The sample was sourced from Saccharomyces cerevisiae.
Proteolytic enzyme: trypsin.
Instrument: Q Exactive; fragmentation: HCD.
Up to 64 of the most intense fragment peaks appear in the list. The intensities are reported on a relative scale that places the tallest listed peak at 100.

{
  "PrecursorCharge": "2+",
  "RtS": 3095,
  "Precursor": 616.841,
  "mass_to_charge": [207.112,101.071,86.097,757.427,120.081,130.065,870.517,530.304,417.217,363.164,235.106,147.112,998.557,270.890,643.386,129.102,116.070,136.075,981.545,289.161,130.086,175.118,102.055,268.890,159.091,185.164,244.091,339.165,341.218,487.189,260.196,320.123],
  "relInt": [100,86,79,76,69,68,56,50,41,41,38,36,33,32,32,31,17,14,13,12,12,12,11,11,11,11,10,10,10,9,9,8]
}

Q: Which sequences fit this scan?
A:
- SFQLNLIQNR - 99%

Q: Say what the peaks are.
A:
86.097 immonium L/I
101.071 immonium Q
120.081 immonium F
175.118 y1
207.112 a2
235.106 b2
289.161 y2
341.218 int(LNL)
363.164 b3
417.217 y3
530.304 y4
643.386 y5
757.427 y6
870.517 y7
981.545 y8-NH3
998.557 y8

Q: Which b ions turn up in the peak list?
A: b2 and b3.

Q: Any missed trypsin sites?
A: No site was missed.